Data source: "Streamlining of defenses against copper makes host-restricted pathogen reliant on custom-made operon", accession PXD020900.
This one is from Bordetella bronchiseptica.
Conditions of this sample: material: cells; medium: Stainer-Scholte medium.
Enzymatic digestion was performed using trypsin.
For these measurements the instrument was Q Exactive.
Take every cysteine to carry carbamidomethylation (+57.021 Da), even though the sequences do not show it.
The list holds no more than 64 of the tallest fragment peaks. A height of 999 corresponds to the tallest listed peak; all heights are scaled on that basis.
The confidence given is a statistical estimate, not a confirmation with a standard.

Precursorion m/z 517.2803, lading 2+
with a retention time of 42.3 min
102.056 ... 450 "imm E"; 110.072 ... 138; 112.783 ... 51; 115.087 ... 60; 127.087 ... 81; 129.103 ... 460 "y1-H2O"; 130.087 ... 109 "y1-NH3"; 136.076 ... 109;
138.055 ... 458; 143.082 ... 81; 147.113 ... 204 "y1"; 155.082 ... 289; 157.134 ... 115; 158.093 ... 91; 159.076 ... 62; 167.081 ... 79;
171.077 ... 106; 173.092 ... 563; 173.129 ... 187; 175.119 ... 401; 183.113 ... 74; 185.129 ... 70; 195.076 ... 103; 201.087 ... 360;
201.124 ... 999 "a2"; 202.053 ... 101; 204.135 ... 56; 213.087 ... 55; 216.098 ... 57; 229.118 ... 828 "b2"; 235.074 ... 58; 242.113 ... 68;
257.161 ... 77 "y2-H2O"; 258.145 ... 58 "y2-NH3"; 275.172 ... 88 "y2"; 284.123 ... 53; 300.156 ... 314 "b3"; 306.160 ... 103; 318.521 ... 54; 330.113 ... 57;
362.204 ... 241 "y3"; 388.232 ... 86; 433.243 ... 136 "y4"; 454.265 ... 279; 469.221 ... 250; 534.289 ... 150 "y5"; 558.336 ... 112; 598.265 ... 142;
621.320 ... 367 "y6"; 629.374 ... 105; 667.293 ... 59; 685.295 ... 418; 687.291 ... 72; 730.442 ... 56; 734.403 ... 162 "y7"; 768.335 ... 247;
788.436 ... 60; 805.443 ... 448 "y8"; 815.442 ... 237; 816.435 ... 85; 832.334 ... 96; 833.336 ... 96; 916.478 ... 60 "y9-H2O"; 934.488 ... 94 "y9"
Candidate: VEALSTASQK
Estimated probability: 99%
Alternative assignments: none in contention
Modifications: none
Chemical formula: C43H76N12O17
Calculated monoisotopic mass: 1032.5451 Da
Bonds covered: 9 of 9
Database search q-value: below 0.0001
Measured neutral mass: 1032.546 Da
Order taken from the database: none
Probable co-eluting peptide: AEM[+15.9949]SEYMR [z=2] - 175.12 y1, 201.09 b2, 306.16 y2, 469.22 y3, 598.27 y4, 685.30 y5, 832.33 y6